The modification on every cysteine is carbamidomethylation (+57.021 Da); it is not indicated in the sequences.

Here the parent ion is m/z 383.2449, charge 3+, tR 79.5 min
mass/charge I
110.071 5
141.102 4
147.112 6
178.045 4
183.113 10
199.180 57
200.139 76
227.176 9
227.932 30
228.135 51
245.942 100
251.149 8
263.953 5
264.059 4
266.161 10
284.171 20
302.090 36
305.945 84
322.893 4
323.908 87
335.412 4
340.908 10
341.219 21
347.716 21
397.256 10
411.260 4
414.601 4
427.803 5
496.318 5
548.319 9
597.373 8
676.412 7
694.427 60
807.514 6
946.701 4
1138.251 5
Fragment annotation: y1 147.11, y2 284.17, y3 397.26, y4 496.32, y5 597.37, y6 694.43, y6^2 347.72, y7 807.51, b2 227.18, b3 341.22, y2-H2O 266.16, y6-H2O 676.41, a2 199.18, LPTV internal 411.26, PTVLH internal 548.32, H immonium 110.07
Best match: LLNLPTVLHK (confidence 99%)
PTMs: none
Molecular formula: C54H94N14O13
Explained intensity: 32%
Cleavages seen: 8 of 9
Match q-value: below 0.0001
Protein: Chaperone protein ClpB (clpB, A0A3Q8CCA7)
Taxon: Liquorilactobacillus hordei
Neutral mass: 1146.713 Da
Order not shown by the fragments: none

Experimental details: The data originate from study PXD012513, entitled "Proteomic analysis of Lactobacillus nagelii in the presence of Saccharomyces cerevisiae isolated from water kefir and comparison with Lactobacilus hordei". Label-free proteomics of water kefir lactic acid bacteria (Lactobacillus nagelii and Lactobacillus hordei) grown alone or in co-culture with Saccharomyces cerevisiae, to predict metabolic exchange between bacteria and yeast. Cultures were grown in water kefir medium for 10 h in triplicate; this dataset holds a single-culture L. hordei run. Cultures TCA-precipitated, acetone washed, urea lysis with glass-bead disruption, DTT reduction, chloroacetamide alkylation, trypsin digestion, C18 desalting; nanoLC C18 120 min gradient on Q Exactive HF, data-dependent HCD, label-free. The sample: organism: Liquorilactobacillus hordei; strain: TMW 1.1822; material: whole culture cells; treatment: none (single culture); time: 10 hour; medium: water kefir medium. Proteins were digested with trypsin. Fragmentation was carried out by HCD, with Q Exactive HF as the instrument.